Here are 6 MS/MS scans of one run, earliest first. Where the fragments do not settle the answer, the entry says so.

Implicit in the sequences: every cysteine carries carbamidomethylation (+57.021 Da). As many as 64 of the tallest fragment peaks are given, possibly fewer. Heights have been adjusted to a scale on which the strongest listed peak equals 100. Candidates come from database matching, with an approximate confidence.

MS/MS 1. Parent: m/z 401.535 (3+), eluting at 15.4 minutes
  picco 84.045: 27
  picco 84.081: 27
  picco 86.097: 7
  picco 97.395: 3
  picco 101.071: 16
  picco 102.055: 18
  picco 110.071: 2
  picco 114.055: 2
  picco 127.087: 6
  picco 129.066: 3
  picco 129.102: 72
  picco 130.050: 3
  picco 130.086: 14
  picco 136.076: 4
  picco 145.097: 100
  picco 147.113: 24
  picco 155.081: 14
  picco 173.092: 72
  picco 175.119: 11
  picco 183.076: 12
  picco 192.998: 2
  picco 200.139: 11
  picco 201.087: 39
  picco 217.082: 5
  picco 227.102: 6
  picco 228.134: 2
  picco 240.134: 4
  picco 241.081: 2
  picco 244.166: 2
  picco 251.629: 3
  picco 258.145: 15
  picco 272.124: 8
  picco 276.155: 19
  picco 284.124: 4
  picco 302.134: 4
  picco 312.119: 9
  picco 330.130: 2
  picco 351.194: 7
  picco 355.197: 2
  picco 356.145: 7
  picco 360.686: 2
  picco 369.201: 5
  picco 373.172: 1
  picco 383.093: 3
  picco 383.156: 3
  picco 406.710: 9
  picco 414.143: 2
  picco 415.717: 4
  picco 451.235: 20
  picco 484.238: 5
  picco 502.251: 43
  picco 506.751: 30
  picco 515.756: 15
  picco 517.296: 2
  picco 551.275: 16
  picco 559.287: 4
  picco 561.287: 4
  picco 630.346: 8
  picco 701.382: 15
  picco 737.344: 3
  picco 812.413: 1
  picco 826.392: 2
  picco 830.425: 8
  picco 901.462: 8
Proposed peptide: TAEAEAKPEEK
Posterior probability: 99%
Calculated monoisotopic mass: 1201.5826 Da
Explained intensity: 88%
Precursor neutral mass: 1201.583 Da
Stretches of unproven order: P8-E9
Peak annotations: a2 = 145.10 | y1-H2O = 129.10 | b2 = 173.09 | y4 = 502.25 | int. AE = 201.09 | y9-H2O 2+ = 506.75 | imm(E-H2O) = 84.05 | imm(K-NH3) = 84.08 | y1 = 147.11 | y8 2+ = 451.24 | y2 = 276.16 | imm(E) = 102.06 | y10 2+ = 551.28 | y9 2+ = 515.76 | y6 = 701.38 | y2-H2O = 258.15 | y1-NH3 = 130.09 | b2-H2O = 155.08 | int. AE-H2O = 183.08 | int. AK = 200.14 | y7-H2O 2+ = 406.71 | int. EAE-H2O = 312.12 | y8 = 901.46 | y5 = 630.35 | int. AEA = 272.12 | y7 = 830.43 | y6 2+ = 351.19 | int. PEE = 356.15 | int. PE = 227.10 | y4-H2O = 484.24 | y7 2+ = 415.72 | b3-H2O = 284.12 | b3 = 302.13 | y4 2+ = 251.63 | int. EAE = 330.13 | int. KPE = 355.20 | b4 = 373.17 | y7-H2O = 812.41

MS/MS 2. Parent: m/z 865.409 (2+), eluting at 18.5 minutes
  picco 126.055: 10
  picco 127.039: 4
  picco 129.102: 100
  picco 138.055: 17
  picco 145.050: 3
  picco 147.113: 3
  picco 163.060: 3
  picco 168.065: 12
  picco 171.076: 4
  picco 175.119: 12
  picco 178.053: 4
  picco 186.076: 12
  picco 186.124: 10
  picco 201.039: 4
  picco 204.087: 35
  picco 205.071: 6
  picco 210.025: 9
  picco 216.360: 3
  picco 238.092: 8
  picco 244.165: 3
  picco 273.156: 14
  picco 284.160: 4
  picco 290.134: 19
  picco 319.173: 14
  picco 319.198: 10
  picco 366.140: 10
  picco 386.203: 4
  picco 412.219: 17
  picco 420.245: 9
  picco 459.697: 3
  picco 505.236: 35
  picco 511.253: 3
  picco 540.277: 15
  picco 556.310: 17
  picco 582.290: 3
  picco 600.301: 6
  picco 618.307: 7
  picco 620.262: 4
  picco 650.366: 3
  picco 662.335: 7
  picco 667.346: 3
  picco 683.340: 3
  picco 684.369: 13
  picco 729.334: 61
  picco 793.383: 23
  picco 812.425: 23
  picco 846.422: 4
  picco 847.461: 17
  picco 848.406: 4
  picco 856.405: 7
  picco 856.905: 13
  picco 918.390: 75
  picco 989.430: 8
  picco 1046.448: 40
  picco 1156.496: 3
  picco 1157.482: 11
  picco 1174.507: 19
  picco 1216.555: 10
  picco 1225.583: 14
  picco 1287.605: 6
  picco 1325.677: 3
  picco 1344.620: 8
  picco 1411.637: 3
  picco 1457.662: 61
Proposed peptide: SGKP[Oxidation]GLQGAP[Oxidation]GQDGESGR
Posterior probability: 75%
Precursor neutral mass: 1728.803 Da
Peak annotations: y9 = 918.39 | y15 2+ = 729.33 | y15 = 1457.66 | y11 = 1046.45 | y5 = 505.24 | b9 = 812.43 | y16 2+ = 793.38 | y12 = 1174.51 | b6 = 556.31 | int. P[Oxidation]GLQ = 412.22 | int. P[Oxidation]GLQGA = 540.28 | b3 = 273.16 | y3 = 319.17 | b13 = 1225.58 | precursor-H2O 2+ iso1 = 856.91 | b7 = 684.37 | y1 = 175.12 | y12-NH3 = 1157.48 | int. GK = 186.12 | y10 = 989.43 | y14 = 1344.62 | precursor-H2O 2+ = 856.41 | y6 = 620.26 | int. P[Oxidation]G = 171.08 | b4 = 386.20 | int. P[Oxidation]GL = 284.16 | y12-H2O = 1156.50 | b15 = 1411.64 | y9 2+ = 459.70 | b7-NH3 = 667.35

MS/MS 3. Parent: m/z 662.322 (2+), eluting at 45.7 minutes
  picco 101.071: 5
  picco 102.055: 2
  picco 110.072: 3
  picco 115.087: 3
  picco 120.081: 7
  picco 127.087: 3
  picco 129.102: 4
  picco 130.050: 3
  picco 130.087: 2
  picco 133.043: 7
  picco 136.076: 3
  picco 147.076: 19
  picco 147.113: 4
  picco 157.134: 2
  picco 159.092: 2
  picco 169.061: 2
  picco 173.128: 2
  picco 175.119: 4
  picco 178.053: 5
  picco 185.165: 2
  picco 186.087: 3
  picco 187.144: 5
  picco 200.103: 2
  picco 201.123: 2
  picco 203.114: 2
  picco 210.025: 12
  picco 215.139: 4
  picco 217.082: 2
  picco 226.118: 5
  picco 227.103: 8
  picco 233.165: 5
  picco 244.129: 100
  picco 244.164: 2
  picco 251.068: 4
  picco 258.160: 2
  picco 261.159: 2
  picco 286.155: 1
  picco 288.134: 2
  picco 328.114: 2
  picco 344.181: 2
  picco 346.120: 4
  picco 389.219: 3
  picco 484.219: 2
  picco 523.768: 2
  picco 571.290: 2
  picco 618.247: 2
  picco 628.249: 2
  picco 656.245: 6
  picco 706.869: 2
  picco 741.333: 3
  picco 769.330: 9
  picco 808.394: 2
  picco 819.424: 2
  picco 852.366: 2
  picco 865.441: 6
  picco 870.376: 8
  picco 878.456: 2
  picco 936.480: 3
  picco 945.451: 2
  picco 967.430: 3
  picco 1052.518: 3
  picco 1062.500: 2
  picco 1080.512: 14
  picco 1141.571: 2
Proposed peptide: SDGVCHITPLPQ
Posterior probability: 99%
Calculated monoisotopic mass: 1322.6289 Da
Explained intensity: 63%
Precursor neutral mass: 1322.629 Da
Stretches of unproven order: S1-H6
Peak annotations: y2 = 244.13 | y1 = 147.08 | b10 = 1080.51 | b7 = 769.33 | b8 = 870.38 | y2-NH3 = 227.10 | imm(C(cam)) = 133.04 | b6 = 656.25 | y2-H2O = 226.12 | imm(Q) = 101.07 | int. IT-CO = 187.14 | int. IT = 215.14 | a10 = 1052.52 | a7 = 741.33 | b9 = 967.43 | y1-NH3 = 130.05 | imm(H) = 110.07 | b8-H2O = 852.37 | b9 2+ = 484.22 | b10-H2O = 1062.50 | a6 = 628.25

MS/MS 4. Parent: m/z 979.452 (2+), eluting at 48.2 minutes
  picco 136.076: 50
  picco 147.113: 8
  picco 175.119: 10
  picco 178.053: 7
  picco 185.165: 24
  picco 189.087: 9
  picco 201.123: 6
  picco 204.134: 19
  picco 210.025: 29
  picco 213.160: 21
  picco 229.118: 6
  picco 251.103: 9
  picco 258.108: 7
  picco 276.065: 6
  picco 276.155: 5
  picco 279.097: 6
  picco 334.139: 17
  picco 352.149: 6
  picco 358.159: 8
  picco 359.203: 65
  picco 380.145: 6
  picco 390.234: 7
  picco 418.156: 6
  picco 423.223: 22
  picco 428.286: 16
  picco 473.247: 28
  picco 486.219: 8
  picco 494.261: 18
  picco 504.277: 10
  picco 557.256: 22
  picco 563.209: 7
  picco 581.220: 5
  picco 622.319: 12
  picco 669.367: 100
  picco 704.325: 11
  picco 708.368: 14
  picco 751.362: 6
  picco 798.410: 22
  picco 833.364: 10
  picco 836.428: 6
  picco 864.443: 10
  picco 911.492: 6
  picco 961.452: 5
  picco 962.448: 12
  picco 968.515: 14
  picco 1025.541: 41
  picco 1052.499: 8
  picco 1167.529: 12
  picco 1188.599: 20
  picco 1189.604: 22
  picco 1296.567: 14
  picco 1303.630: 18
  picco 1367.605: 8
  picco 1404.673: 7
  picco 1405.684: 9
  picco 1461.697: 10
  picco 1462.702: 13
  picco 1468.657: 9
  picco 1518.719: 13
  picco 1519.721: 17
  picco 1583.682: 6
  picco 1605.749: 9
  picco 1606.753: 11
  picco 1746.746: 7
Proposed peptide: STYSGGTDYGGLEPVNPSR with an M+1 precursor
Posterior probability: 99%
Calculated monoisotopic mass: 1955.8861 Da
Explained intensity: 56%
Precursor neutral mass: 1956.889 Da (M+1 peak)
Stretches of unproven order: S1-T2, P14-V15, P17-S18
Peak annotations: y6 = 669.37 | y3 = 359.20 | imm(Y) = 136.08 | y10 = 1025.54 | y4 = 473.25 | y7 = 798.41 | y11 iso1 = 1189.60 | y11 = 1188.60 | y12 = 1303.63 | b3-H2O = 334.14 | y15 iso1 = 1519.72 | y9 = 968.52 | y14 iso1 = 1462.70 | y15 = 1518.72 | y16 iso1 = 1606.75 | y14 = 1461.70 | y1 = 175.12 | y16 = 1605.75 | b2 = 189.09 | int. YS = 251.10 | y13 iso1 = 1405.68 | y13 = 1404.67 | y8 = 911.49 | int. DY = 279.10 | int. TDY = 380.15 | b3 = 352.15

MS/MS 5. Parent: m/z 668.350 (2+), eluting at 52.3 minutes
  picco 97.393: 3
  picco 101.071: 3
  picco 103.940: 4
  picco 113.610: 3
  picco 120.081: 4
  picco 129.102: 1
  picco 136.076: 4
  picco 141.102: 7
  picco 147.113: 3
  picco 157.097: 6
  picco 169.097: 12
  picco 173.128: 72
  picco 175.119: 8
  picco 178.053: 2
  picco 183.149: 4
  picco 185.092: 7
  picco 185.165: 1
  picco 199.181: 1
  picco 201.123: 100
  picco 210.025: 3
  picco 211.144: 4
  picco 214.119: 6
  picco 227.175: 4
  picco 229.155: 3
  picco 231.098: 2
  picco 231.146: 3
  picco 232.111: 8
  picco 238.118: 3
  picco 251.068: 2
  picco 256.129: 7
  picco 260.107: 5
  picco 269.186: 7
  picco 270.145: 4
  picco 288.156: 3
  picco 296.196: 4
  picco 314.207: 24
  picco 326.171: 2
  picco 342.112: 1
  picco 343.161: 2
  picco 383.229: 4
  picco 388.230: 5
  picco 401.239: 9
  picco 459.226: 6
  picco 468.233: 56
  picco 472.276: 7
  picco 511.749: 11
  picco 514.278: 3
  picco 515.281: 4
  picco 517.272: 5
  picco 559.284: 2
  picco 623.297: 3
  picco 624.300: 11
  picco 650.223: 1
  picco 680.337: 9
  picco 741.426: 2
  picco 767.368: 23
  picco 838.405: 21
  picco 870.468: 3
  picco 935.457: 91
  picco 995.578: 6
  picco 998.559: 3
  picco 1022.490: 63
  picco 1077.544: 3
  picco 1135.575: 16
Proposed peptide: SLISPASYENVR
Posterior probability: 99%
Calculated monoisotopic mass: 1334.6830 Da
Explained intensity: 83%
Precursor neutral mass: 1334.685 Da
Stretches of unproven order: S1-L2, N10-V11
Peak annotations: b2 = 201.12 | y8 = 935.46 | a2 = 173.13 | y9 = 1022.49 | y8 2+ = 468.23 | b3 = 314.21 | y6 = 767.37 | y7 = 838.41 | y10 = 1135.58 | int. PA = 169.10 | y9 2+ = 511.75 | b4 = 401.24 | y5 = 680.34 | y1 = 175.12 | int. SP = 185.09 | int. SPA = 256.13 | int. PA-CO = 141.10 | int. SP-CO = 157.10 | y8-H2O 2+ = 459.23 | int. NV = 214.12 | y4 = 517.27 | y3 = 388.23 | int. LI = 227.18 | b3-H2O = 296.20 | imm(Y) = 136.08 | b4-H2O = 383.23 | int. SPA-H2O = 238.12 | y10-H2O 2+ = 559.28 | int. ENV = 343.16 | int. LI-CO = 199.18

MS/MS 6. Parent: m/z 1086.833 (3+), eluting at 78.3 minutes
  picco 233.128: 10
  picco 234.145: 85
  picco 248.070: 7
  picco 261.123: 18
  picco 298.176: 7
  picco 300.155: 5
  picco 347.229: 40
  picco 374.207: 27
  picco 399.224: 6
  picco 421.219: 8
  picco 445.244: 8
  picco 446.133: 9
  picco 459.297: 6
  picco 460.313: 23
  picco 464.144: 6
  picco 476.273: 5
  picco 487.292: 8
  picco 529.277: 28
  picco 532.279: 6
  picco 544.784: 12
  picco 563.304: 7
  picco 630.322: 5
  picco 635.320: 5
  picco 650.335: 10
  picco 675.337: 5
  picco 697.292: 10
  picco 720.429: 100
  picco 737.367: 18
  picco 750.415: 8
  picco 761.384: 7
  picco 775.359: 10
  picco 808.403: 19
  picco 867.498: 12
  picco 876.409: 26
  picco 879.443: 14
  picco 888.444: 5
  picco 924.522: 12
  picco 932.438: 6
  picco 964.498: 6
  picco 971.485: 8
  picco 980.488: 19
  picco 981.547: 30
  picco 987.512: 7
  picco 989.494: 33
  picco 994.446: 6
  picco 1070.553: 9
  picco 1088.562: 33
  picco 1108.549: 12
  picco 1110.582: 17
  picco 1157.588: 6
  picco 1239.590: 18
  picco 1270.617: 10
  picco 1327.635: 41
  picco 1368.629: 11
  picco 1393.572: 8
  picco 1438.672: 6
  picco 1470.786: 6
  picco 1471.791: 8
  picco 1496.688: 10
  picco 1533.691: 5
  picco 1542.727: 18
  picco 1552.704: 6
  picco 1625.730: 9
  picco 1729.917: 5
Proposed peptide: TPVFSTQDIVSCSEYSQGCEGGFPYLISK with an M+2 precursor
Posterior probability: 99%
Calculated monoisotopic mass: 3255.4740 Da
Explained intensity: 65%
Precursor neutral mass: 3257.477 Da (M+2 peak)
Stretches of unproven order: T1-V3, T6-Q7, S11-Y15, S16-Q17, P24-Y25, S28-K29
Peak annotations: y6 = 720.43 | y2 = 234.15 | y12 = 1327.64 | y3 = 347.23 | b10 = 1088.56 | b9 = 989.49 | y9 = 981.55 | int. PYL = 374.21 | b8 = 876.41 | y4 = 460.31 | y14 = 1542.73 | int. PY = 261.12 | y10 = 1110.58 | y7 = 867.50 | y8 = 924.52 | int. PY-CO = 233.13 | y11 = 1270.62 | b10-H2O = 1070.55 | b9-H2O = 971.49 | int. PYLI = 487.29 | b4 = 445.24 | int. SC = 248.07 | b7 = 761.38 | b3 = 298.18 | y13-NH3 = 1438.67 | b11-H2O = 1157.59 | b5 = 532.28 | int. SCSE = 464.14 | b14-H2O = 1533.69

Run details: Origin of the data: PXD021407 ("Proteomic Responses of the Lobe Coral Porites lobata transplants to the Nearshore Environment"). Organism of origin: Porites lobata. Coral host S9 fraction in 6 M urea, centrifuged to remove zooxanthellae; reduced, alkylated, trypsin-digested; nanoLC C18 (5-35% acetonitrile, 90 min) on Q Exactive, top-20 DDA, triplicate injections, QC every 5th injection. Experimental condition: material: coral fragment; extract: host S9 post-mitochondrial protein fraction, tryptic digest. Protease used: trypsin. These are HCD spectra acquired on Q Exactive.